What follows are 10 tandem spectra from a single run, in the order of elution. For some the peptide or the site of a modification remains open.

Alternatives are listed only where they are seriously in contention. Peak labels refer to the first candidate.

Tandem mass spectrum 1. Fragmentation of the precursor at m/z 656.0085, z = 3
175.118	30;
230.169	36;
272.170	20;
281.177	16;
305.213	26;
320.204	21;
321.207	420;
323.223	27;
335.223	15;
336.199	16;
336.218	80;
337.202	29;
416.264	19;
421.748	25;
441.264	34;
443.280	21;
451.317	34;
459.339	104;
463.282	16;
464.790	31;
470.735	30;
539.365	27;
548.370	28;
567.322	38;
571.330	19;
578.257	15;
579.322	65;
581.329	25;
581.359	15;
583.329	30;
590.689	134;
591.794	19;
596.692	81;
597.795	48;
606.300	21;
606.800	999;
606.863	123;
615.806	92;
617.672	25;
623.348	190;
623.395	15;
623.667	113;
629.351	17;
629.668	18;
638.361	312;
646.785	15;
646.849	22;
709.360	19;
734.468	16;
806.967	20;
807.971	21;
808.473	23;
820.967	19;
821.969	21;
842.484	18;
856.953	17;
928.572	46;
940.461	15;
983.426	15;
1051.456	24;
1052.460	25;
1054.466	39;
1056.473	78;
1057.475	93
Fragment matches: 451.317 is y1, 734.468 is y4, 416.264 is y5++, 928.572 is y6, 464.790 is y6++, 940.461 is b5-H3PO4, 470.735 is b5-H3PO4++, 709.360 is b10-H3PO4++, 623.348 is parent-H3PO4+++, 305.213 is whole tag
Interpretation: [TMTpro]-S[Phospho]RSRS[Phospho]PPPVSK[TMTpro]
Confidence: uncertain
Lower-ranked matches: [TMTpro]-SRS[Phospho]RS[Phospho]PPPVSK[TMTpro] (outside chance)

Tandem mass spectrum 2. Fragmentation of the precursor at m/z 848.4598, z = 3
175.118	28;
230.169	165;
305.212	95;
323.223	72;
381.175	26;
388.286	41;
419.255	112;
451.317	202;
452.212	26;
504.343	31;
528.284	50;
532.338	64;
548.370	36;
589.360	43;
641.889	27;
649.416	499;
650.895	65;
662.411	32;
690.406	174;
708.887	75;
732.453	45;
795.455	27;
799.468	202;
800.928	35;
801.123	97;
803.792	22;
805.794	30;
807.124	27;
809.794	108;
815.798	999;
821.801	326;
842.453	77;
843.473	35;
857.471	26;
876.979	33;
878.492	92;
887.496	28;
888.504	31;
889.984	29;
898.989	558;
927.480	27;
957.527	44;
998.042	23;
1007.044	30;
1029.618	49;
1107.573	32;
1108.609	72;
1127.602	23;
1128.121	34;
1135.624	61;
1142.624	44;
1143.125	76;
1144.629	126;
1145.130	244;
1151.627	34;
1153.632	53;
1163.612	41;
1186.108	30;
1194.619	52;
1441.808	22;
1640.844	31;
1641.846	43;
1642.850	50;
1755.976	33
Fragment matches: 451.317 is y1, 649.416 is y3, 1127.602 is y7, 927.480 is y14++, 419.255 is b1, 532.338 is b2, 589.360 is b3, 690.406 is b4, 888.504 is b6, 1163.612 is b9, 708.887 is b11++, 800.928 is b13++, 857.471 is b14++, 732.453 is y4-H3PO4, 1029.618 is y7-H3PO4, 641.889 is y9-H3PO4++, 1755.976 is y14-H3PO4, 878.492 is y14-H3PO4++, 957.527 is b7-H2O, 898.989 is b15-H3PO4++, 998.042 is b17-H3PO4++, 504.343 is a2, 662.411 is a4, 1135.624 is a9, 815.798 is parent-H3PO4+++, 842.453 is parent-H2O+++, 305.212 is whole tag
Interpretation: [TMTpro]-NLGTPTSSTPRPSIT[Phospho]PTK[TMTpro]
Confidence: secure
PTMs: a TMTpro tag on the N-terminus, phosphorylation on T15 and a TMTpro tag on K18
Theoretical neutral mass: 2542.3653 Da
Backbone bonds with an ion: 11 of 17
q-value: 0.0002
Stretches of unproven order: P5-T6, S7-T9, P10-R11, P12-S13, P16-T17

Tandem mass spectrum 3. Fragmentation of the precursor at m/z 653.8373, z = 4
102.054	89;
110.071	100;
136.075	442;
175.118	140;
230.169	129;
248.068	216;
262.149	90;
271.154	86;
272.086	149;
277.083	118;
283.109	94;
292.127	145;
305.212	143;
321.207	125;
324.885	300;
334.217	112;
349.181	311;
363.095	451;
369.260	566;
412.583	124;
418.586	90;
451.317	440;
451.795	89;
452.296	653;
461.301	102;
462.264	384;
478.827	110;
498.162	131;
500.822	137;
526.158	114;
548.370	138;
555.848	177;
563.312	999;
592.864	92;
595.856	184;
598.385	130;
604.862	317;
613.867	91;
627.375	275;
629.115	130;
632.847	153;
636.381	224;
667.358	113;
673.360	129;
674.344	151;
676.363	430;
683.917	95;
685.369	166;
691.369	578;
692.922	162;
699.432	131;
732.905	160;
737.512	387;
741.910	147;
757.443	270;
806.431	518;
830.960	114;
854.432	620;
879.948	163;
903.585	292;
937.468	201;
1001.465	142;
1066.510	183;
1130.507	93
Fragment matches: 175.118 is y1, 262.149 is y2, 349.181 is y3, 462.264 is y4, 563.312 is y5, 691.369 is y6, 854.432 is y7, 1001.465 is y8, 1130.507 is y9, 737.512 is b1, 369.260 is b1++, 685.369 is b7++, 741.910 is b8++, 806.431 is b9++, 879.948 is b10++, 673.360 is y6-H2O, 674.344 is y6-NH3, 937.468 is y8-CH4SO, 1066.510 is y9-CH4SO, 903.585 is b3-H3PO4, 452.296 is b3-H3PO4++, 500.822 is b4-H3PO4++, 592.864 is b6-H3PO4++, 632.847 is b6-H2O++, 636.381 is b7-H3PO4++, 676.363 is b7-H2O++, 692.922 is b8-H3PO4++, 732.905 is b8-H2O++, 757.443 is b9-H3PO4++, 830.960 is b10-H3PO4++, 277.083 is internal-EM[Oxidation], 292.127 is internal-YQ, 102.054 is Imm-E, 136.075 is Imm-Y, 305.212 is whole tag
Interpretation: [TMTpro]-K[TMTpro]PS[Phospho]PPSSLEM[Oxidation]YQTLSSR
Confidence: secure
PTMs: a TMTpro tag on the N-terminus, a TMTpro tag on K1, phosphorylation on S3 and oxidation on M10
Theoretical neutral mass: 2611.3214 Da
Backbone bonds with an ion: 11 of 16
Stretches of unproven order: P2-S7

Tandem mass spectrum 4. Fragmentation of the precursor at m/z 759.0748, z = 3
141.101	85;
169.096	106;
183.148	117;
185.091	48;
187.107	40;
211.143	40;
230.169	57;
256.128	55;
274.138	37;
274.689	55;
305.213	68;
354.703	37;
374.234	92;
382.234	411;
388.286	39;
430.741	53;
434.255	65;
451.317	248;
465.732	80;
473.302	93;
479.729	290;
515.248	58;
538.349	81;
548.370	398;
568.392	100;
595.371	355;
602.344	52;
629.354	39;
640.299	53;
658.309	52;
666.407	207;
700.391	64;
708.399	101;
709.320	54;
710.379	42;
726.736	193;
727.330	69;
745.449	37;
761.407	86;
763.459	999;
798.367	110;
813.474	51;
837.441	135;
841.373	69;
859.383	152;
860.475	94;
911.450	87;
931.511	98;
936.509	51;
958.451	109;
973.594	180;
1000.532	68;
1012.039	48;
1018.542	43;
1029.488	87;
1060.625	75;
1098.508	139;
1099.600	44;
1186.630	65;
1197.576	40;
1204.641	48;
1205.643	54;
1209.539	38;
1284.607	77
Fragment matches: 451.317 is y1, 538.349 is y2, 595.371 is y3, 666.407 is y4, 763.459 is y5, 382.234 is y5++, 973.594 is y7, 1060.625 is y8, 658.309 is b3, 859.383 is b5, 958.451 is b6, 1029.488 is b7, 745.449 is y5-H2O, 473.302 is b2-H3PO4, 640.299 is b3-H2O, 727.330 is b4-H2O, 761.407 is b5-H3PO4, 841.373 is b5-H2O, 860.475 is b6-H3PO4, 931.511 is b7-H3PO4, 1018.542 is b8-H3PO4, 1098.508 is b8-H2O, 1197.576 is b9-H2O, 1204.641 is b10-H3PO4, 1284.607 is b10-H2O, 141.101 is internal-PA-CO, 169.096 is internal-PA, 183.148 is internal-PI-CO, 185.091 is internal-SP, 187.107 is internal-VS, 211.143 is internal-PI, 256.128 is internal-VSS-H2O, 274.138 is internal-VSS, 305.213 is whole tag, 1205.643 is b10-H3PO4 isotope
Interpretation: [TMTpro]-S[Phospho]VSSNVASVSPIPAGSK[TMTpro]
Confidence: probable
PTMs: a TMTpro tag on the N-terminus, phosphorylation on S1 and a TMTpro tag on K17
Theoretical neutral mass: 2274.2118 Da
Backbone bonds with an ion: 11 of 16
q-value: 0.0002
Stretches of unproven order: S1-S3, S4-N5, S8-V9, P11-I12

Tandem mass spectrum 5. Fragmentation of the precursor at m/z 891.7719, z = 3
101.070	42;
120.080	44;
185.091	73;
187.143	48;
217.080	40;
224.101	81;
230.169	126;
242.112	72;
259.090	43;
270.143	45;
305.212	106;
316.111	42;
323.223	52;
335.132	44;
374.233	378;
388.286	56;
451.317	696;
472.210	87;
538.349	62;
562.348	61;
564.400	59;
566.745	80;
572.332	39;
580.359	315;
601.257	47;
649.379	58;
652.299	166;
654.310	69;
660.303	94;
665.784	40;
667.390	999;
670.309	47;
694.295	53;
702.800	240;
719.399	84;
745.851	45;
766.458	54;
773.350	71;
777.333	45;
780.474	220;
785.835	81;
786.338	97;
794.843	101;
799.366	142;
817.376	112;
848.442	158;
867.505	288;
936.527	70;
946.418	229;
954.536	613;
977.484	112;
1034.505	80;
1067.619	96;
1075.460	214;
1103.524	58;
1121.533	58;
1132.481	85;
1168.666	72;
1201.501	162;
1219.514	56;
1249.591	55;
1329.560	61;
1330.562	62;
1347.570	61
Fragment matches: 451.317 is y1, 580.359 is y2, 667.390 is y3, 780.474 is y4, 867.505 is y5, 954.536 is y6, 1067.619 is y7, 1168.666 is y8, 472.210 is b1, 670.309 is b3, 817.376 is b4, 946.418 is b5, 1075.460 is b6, 1132.481 is b7, 1219.514 is b8, 1347.570 is b9, 562.348 is y2-H2O, 649.379 is y3-H2O, 936.527 is y6-H2O, 572.332 is b3-H3PO4, 652.299 is b3-H2O, 719.399 is b4-H3PO4, 799.366 is b4-H2O, 848.442 is b5-H3PO4, 977.484 is b6-H3PO4, 1034.505 is b7-H3PO4, 1121.533 is b8-H3PO4, 1201.501 is b8-H2O, 1249.591 is b9-H3PO4, 1329.560 is b9-H2O, 217.080 is internal-SE, 259.090 is internal-EE, 316.111 is internal-EEG, 101.070 is Imm-Q, 120.080 is Imm-F, 305.212 is whole tag, 1330.562 is b9-H2O isotope
Interpretation: [TMTpro]-S[Phospho]PTFEEGSQGTTISSLSEK[TMTpro]
Confidence: secure
PTMs: a TMTpro tag on the N-terminus, phosphorylation on S1 and a TMTpro tag on K19
Theoretical neutral mass: 2672.3079 Da
Backbone bonds with an ion: 16 of 18
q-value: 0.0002
Stretches of unproven order: P2-T3, G10-T11

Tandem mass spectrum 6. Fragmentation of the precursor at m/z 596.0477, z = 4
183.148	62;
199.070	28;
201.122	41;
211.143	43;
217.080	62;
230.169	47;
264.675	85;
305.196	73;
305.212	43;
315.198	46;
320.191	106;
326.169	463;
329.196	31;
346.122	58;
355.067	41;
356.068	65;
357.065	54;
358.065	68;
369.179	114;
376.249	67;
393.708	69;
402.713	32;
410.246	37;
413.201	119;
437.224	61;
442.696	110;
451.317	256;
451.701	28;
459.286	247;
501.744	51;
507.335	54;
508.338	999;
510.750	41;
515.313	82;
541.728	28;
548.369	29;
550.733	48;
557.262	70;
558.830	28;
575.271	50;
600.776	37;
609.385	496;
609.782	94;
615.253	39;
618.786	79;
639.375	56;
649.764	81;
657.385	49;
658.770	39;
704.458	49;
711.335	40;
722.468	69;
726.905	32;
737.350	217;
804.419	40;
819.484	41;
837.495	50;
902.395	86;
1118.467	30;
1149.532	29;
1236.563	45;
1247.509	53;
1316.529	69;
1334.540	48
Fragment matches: 451.317 is y1, 508.338 is y2, 609.385 is y3, 305.196 is y3++, 722.468 is y4, 837.495 is y5, 376.249 is b1, 557.262 is b2, 902.395 is b5, 1118.467 is b7, 1247.509 is b8, 1334.540 is b9, 704.458 is y4-H2O, 819.484 is y5-H2O, 410.246 is y5-H2O++, 515.313 is y7-H2O++, 558.830 is y8-H2O++, 459.286 is b2-H3PO4, 657.385 is b4-H3PO4, 737.350 is b4-H2O, 804.419 is b5-H3PO4, 1149.532 is b8-H3PO4, 1236.563 is b9-H3PO4, 1316.529 is b9-H2O, 183.148 is internal-PL-CO, 199.070 is internal-SE-H2O, 211.143 is internal-PL, 217.080 is internal-SE, 326.169 is internal-PLD, 346.122 is internal-SEE, 413.201 is internal-SPLD, 305.212 is whole tag
Interpretation: [TMTpro]-AT[Phospho]PTM[Oxidation]SEESPLDLTGK[TMTpro]
Confidence: secure
PTMs: a TMTpro tag on the N-terminus, phosphorylation on T2, oxidation on M5 and a TMTpro tag on K16
Theoretical neutral mass: 2380.1730 Da
Backbone bonds with an ion: 11 of 15
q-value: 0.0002
Stretches of unproven order: P3-M5, S6-E7, P10-L11

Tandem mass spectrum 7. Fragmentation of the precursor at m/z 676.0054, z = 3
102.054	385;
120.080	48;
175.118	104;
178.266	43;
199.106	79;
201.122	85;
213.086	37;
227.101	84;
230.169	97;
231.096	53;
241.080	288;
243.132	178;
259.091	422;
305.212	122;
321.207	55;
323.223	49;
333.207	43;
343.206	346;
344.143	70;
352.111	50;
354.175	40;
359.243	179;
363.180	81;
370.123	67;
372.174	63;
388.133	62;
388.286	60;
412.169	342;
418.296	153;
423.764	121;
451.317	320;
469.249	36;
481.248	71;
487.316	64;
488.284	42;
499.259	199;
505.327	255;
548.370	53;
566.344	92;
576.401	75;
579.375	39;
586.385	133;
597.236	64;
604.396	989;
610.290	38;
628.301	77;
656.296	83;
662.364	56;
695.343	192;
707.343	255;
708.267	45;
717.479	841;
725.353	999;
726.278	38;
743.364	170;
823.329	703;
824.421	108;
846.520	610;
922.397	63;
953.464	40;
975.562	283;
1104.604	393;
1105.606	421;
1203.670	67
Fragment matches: 175.118 is y1, 343.206 is y3, 597.236 is y5, 726.278 is y6, 823.329 is y7, 412.169 is y7++, 922.397 is y8, 418.296 is b1, 505.327 is b2, 604.396 is b3, 717.479 is b4, 846.520 is b5, 975.562 is b6, 1104.604 is b7, 1203.670 is b8, 499.259 is y5-H3PO4, 628.301 is y6-H3PO4, 708.267 is y6-H2O, 725.353 is y7-H3PO4, 363.180 is y7-H3PO4++, 824.421 is y8-H3PO4, 953.464 is y9-H3PO4, 487.316 is b2-H2O, 586.385 is b3-H2O, 576.401 is a3, 199.106 is internal-PE-CO, 227.101 is internal-PE, 231.096 is internal-EE-CO, 241.080 is internal-EE-H2O, 243.132 is internal-LE, 259.091 is internal-EE, 370.123 is internal-EEE-H2O, 372.174 is internal-LEE, 388.133 is internal-EEE, 102.054 is Imm-E, 305.212 is whole tag, 1105.606 is b7 isotope
Interpretation: [TMTpro]-LSVLEEEVPESS[Phospho]PAR
Confidence: probable
Lower-ranked matches: [TMTpro]-LSVLEEEVPES[Phospho]SPAR (outside chance)
PTMs: a TMTpro tag on the N-terminus and phosphorylation on S12
Theoretical neutral mass: 2024.9992 Da
Backbone bonds with an ion: 12 of 14
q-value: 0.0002
Stretches of unproven order: S11-S12, P13-A14

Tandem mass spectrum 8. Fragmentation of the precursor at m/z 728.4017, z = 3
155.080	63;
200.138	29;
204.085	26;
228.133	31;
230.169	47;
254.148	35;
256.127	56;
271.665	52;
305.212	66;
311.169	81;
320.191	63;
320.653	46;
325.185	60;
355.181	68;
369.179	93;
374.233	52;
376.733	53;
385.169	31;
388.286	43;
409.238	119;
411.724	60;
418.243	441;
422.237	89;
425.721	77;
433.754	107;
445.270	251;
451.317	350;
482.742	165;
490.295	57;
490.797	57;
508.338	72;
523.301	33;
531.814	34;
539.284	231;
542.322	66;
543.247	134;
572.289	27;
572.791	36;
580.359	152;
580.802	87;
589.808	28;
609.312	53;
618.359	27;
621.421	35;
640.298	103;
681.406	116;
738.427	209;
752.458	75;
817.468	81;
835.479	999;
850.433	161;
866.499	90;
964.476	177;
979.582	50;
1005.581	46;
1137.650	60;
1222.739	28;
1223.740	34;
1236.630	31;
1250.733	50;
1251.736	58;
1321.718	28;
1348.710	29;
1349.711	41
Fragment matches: 451.317 is y1, 580.359 is y2, 681.406 is y3, 738.427 is y4, 835.479 is y5, 418.243 is y5++, 1005.581 is y7, 543.247 is b2, 640.298 is b3, 850.433 is b5, 964.476 is b6, 1348.710 is b10, 817.468 is y5-H2O, 409.238 is y5-H2O++, 445.270 is b2-H3PO4, 542.322 is b3-H3PO4, 752.458 is b5-H3PO4, 866.499 is b6-H3PO4, 979.582 is b7-H3PO4, 1137.650 is b9-H3PO4, 1250.733 is b10-H3PO4, 155.080 is internal-PG, 200.138 is internal-LN-CO, 228.133 is internal-LN, 256.127 is internal-PGT, 325.185 is internal-PLN, 385.169 is internal-PGTE, 422.237 is internal-PPLN, 305.212 is whole tag, 1251.736 is b10-H3PO4 isotope, 1349.711 is b10 isotope
Interpretation: [TMTpro]-S[Phospho]APPLNLTGLPGTEK[TMTpro]
Confidence: secure
PTMs: a TMTpro tag on the N-terminus, phosphorylation on S1 and a TMTpro tag on K15
Theoretical neutral mass: 2182.1896 Da
Backbone bonds with an ion: 10 of 14
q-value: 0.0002
Stretches of unproven order: S1-A2, P4-L5, L7-T8, G9-L10

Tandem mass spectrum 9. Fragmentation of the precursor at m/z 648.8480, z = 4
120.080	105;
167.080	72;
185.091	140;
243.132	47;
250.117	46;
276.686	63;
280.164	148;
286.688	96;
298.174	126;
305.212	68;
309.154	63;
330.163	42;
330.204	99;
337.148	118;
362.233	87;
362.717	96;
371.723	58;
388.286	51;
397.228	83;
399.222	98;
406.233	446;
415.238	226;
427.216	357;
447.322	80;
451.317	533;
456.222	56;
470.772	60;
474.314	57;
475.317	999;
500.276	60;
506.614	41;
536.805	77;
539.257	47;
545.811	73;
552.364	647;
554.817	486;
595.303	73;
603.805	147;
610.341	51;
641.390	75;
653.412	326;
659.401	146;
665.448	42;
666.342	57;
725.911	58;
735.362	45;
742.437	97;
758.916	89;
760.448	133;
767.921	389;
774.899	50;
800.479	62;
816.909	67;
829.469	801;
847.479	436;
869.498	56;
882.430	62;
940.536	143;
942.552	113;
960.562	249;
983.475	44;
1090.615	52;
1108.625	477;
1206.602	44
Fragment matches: 451.317 is y1, 552.364 is y2, 276.686 is y2++, 653.412 is y3, 800.479 is y4, 1206.602 is y8, 603.805 is y8++, 816.909 is y12++, 362.233 is b1, 475.317 is b2, 659.401 is b4, 760.448 is b5, 847.479 is b6, 960.562 is b7, 869.498 is y5-H3PO4, 940.536 is y6-H3PO4, 470.772 is y6-H3PO4++, 1108.625 is y8-H3PO4, 554.817 is y8-H3PO4++, 767.921 is y12-H3PO4++, 641.390 is b4-H2O, 742.437 is b5-H2O, 829.469 is b6-H2O, 942.552 is b7-H2O, 447.322 is a2, 167.080 is internal-PS-H2O, 185.091 is internal-PS, 243.132 is internal-LE, 280.164 is internal-IPS-H2O, 298.174 is internal-IPS, 330.163 is internal-SLE, 399.222 is internal-IPST, 427.216 is internal-PSLE, 595.303 is internal-PSLEPA, 120.080 is Imm-F, 305.212 is whole tag
Interpretation: [TMTpro]-GIPSTSIPSLEPAAS[Phospho]FTTK[TMTpro]
Confidence: secure
PTMs: a TMTpro tag on the N-terminus, phosphorylation on S15 and a TMTpro tag on K19
Theoretical neutral mass: 2591.3745 Da
Backbone bonds with an ion: 11 of 18
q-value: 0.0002
Stretches of unproven order: P3-S4, P8-E11, P12-S15

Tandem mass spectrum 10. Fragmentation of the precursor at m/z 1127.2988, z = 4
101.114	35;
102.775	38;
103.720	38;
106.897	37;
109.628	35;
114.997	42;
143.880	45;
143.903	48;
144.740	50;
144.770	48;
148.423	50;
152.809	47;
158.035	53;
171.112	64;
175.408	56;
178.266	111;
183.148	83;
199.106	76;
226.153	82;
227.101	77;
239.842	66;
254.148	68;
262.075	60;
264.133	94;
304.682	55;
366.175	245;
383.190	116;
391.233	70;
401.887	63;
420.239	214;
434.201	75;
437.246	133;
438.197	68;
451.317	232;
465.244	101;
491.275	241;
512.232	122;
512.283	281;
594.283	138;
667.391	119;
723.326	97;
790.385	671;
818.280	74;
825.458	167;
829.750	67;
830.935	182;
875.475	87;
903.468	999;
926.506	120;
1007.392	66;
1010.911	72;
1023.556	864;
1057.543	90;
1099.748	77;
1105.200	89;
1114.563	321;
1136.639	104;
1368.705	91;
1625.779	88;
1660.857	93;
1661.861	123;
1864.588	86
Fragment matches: 451.317 is y1, 667.391 is y3, 825.458 is y5, 926.506 is y6, 1023.556 is y7, 512.283 is y7++, 1136.639 is y8, 1660.857 is y13, 830.935 is y13++, 420.239 is b1, 491.275 is b2, 790.385 is b5, 903.468 is b6, 1057.543 is b8, 1114.563 is b9, 1625.779 is b14, 875.475 is a6, 171.112 is internal-PT-CO, 199.106 is internal-PT, 227.101 is internal-EP, 254.148 is internal-PGV, 366.175 is internal-PGGPG, 383.190 is internal-DLPG, 438.197 is internal-PPEN, 465.244 is internal-PGGPGV, 512.232 is internal-PGVEE, 1661.861 is y13 isotope
Interpretation: [TMTpro]-DAPSDLPGGPGVEEPLPTPSDFPTS[Phospho]PPENSLPTGTSEK[TMTpro] at M+1
Confidence: uncertain
Lower-ranked matches: [TMTpro]-DAPSDLPGGPGVEEPLPT[Phospho]PSDFPTSPPENSLPTGTSEK[TMTpro] at M+1 (outside chance); [TMTpro]-DAPSDLPGGPGVEEPLPTPS[Phospho]DFPTSPPENSLPTGTSEK[TMTpro] at M+1 (outside chance)

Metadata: enzyme=trypsin. MS/MS fragmentation: HCD.